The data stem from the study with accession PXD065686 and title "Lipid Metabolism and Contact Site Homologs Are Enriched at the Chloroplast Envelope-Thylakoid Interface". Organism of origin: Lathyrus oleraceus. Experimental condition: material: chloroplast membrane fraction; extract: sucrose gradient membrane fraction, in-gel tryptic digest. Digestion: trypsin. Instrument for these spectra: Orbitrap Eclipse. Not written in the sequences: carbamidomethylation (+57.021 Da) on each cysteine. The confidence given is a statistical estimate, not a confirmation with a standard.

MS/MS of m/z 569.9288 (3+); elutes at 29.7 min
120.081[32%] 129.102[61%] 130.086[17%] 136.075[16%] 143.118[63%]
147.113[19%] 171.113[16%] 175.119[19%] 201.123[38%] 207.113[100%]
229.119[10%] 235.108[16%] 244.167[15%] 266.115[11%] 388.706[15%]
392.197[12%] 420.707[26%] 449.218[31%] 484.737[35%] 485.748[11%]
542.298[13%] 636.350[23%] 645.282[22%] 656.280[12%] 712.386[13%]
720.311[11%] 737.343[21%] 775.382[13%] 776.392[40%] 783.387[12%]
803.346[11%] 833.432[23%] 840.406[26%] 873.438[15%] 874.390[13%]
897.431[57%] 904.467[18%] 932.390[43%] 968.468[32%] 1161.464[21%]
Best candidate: SFALKNDPDDEEAEK
Assignment confidence: 99%
Molecular formula: C72H110N18O30
Monoisotopic mass: 1706.7635 Da
Share of listed intensity explained: 43%
Bonds covered: 7 of 14
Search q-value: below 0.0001
Protein: Tripeptidyl-peptidase 2 (KIW84_065364, A0A9D5A9N1)
Species: Pisum sativum
Stretches of unproven order: S1-F2, A3-L4, N6-D7, D10-E14
Peaks accounted for:
120.081[32%](imm(F)) 129.102[61%](y(1)-18) 130.086[17%](y(1)-17) 136.075[16%](unassigned) 143.118[63%](unassigned)
147.113[19%](y(1)) 171.113[16%](unassigned) 175.119[19%](unassigned) 201.123[38%](unassigned) 207.113[100%](a(2))
229.119[10%](unassigned) 235.108[16%](b(2)) 244.167[15%](unassigned) 266.115[11%](unassigned) 388.706[15%](b(7)^2+)
392.197[12%](unassigned) 420.707[26%](unassigned) 449.218[31%](unassigned) 484.737[35%](unassigned) 485.748[11%](unassigned)
542.298[13%](unassigned) 636.350[23%](unassigned) 645.282[22%](y(11)^2+) 656.280[12%](unassigned) 712.386[13%](unassigned)
720.311[11%](y(6)) 737.343[21%](y(13)^2+) 775.382[13%](unassigned) 776.392[40%](b(7)) 783.387[12%](unassigned)
803.346[11%](unassigned) 833.432[23%](unassigned) 840.406[26%](unassigned) 873.438[15%](b(8)) 874.390[13%](unassigned)
897.431[57%](unassigned) 904.467[18%](unassigned) 932.390[43%](y(8)) 968.468[32%](unassigned) 1161.464[21%](y(10))